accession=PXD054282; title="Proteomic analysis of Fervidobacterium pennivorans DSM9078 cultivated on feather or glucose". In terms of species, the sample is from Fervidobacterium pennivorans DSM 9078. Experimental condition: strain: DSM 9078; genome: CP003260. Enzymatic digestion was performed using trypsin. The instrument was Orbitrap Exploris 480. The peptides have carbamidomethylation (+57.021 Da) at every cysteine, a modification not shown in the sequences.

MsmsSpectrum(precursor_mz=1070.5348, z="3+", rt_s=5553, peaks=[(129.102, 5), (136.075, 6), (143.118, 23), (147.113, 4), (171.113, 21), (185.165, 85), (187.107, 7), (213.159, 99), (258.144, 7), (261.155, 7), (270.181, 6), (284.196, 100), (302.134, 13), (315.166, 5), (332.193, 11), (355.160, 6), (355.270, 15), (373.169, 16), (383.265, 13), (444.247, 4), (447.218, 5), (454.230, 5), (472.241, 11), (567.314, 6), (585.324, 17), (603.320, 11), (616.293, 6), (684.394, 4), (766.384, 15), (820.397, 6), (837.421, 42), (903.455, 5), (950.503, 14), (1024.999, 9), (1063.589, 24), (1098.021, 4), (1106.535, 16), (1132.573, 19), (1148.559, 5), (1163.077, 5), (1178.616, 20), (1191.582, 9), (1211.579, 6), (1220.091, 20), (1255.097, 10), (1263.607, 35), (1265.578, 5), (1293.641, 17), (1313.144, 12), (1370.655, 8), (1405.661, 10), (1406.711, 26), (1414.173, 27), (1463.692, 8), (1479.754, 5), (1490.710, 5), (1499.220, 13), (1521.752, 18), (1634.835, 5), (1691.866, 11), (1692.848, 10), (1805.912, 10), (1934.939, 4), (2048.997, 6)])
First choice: IVAVSDVSGGLYNENGLDIDDLIAYRDANK
Match confidence: very high
Elemental formula: C139H221N37O50; Calculated mass: 3208.5888 Da; Precursor mass error: -1.9 ppm; Cleavages seen: 27 of 29; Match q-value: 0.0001; From protein: Glutamate dehydrogenase (Ferpe_1357, H9UD41); Position in protein: 246-275; Measured neutral mass: 3208.583 Da
Ion assignments: 129.102 (y1-H2O+), 136.075 (immonium Y), 143.118 (internal VA-CO), 147.113 (y1+), 171.113 (internal VA), 185.165 (a2+), 187.107 (internal VS), 213.159 (b2+), 258.144 (internal AVS), 261.155 (y2+), 270.181 (internal VAV), 284.196 (b3+), 302.134 (internal VSD), 315.166 (y3-NH3+), 332.193 (y3+), 355.270 (a4+), 373.169 (internal AVSD), 383.265 (b4+), 447.218 (y4+), 567.314 (b6-H2O+), 585.324 (b6+), 603.320 (y5+), 684.394 (b7+), 766.384 (y6+), 820.397 (y7-NH3+), 837.421 (y7+), 903.455 (y16++), 950.503 (y8+), 1024.999 (y18++), 1063.589 (y9+), 1098.021 (y19-NH3++), 1106.535 (y19++), 1163.077 (y20++), 1178.616 (y10+), 1191.582 (y21++), 1211.579 (y22-NH3++), 1220.091 (y22++), 1255.097 (y23-NH3++), 1263.607 (y23++), 1293.641 (y11+), 1313.144 (y24++), 1370.655 (y25++), 1405.661 (y26-NH3++), 1414.173 (y26++), 1490.710 (y28-NH3++), 1499.220 (y28++), 1521.752 (y13+), 1634.835 (y14+), 1691.866 (y15+), 1805.912 (y16+), 1934.939 (y17+), 2048.997 (y18+)